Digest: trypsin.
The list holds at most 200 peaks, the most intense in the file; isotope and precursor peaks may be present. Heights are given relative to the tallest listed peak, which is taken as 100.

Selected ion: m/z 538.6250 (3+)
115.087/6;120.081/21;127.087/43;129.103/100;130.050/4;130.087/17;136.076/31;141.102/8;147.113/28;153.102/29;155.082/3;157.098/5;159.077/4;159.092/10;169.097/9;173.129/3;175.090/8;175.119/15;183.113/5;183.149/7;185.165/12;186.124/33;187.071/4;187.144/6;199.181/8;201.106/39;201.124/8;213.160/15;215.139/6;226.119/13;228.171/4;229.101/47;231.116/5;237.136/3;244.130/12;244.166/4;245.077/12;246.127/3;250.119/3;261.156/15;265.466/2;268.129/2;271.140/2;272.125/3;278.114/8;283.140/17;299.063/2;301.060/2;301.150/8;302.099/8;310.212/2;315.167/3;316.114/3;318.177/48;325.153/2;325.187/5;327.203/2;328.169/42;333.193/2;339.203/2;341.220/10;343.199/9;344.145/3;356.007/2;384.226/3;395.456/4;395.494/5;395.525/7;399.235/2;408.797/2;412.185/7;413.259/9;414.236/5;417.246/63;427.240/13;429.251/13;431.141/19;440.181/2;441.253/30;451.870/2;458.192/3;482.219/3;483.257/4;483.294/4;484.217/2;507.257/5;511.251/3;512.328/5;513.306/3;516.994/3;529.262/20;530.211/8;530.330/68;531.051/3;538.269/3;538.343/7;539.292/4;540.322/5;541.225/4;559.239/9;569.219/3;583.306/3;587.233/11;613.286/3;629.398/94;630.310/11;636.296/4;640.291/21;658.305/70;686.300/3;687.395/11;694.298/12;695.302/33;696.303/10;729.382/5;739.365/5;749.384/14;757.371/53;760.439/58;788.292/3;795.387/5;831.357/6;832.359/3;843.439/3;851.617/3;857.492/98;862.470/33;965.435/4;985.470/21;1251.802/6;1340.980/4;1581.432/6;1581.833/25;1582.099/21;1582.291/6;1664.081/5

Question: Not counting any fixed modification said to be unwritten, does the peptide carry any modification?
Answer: No, nothing to report.

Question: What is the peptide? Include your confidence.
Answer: VKDADEVPMVLVGNK (confident)

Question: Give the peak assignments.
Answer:
| m/z | ion |
|---|---|
| 129.103 | y1-H2O |
| 130.087 | y1-NH3 |
| 147.113 | y1 |
| 157.098 | int(VG) |
| 159.077 | int(DA-CO) |
| 185.165 | int(VL-CO) |
| 187.071 | int(DA) |
| 201.106 | int(PM-CO) |
| 213.160 | int(VL) |
| 228.171 | b2 |
| 229.101 | int(PM) |
| 231.116 | int(MV) |
| 244.130 | y2-NH3 |
| 245.077 | int(DE) |
| 261.156 | y2 |
| 271.140 | int(VGN) |
| 301.150 | y3-NH3 |
| 302.099 | int(DAD) |
| 315.167 | int(KDA) |
| 316.114 | int(ADE) |
| 318.177 | y3 |
| 325.187 | b3-H2O |
| 328.169 | int(VPM) |
| 343.199 | b3 |
| 344.145 | int(DEV) |
| 384.226 | int(LVGN) |
| 399.235 | y4-H2O |
| 414.236 | b4 |
| 417.246 | y4 |
| 427.240 | int(VPMV) |
| 429.251 | y8++ |
| 431.141 | int(DADE) |
| 441.253 | int(PMVL) |
| 511.251 | b5-H2O |
| 513.306 | y5-NH3 |
| 529.262 | b5 |
| 530.330 | y5 |
| 540.322 | int(PMVLV) |
| 629.398 | y6 |
| 630.310 | a6 |
| 640.291 | b6-H2O |
| 658.305 | b6 |
| 729.382 | a7 |
| 739.365 | b7-H2O |
| 749.384 | y14-NH3++ |
| 757.371 | b7 |
| 760.439 | y7 |
| 857.492 | y8 |
| 985.470 | b9 |

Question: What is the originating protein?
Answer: small monomeric GTPase (Smras1, Q26560), residues 103 to 117; it is shared, with other genes numbering 1.

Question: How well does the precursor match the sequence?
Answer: The expected m/z is 538.6238, making the error +2.3 ppm.

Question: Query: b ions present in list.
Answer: b2, b3, b4, b5, b6, b7 and b9.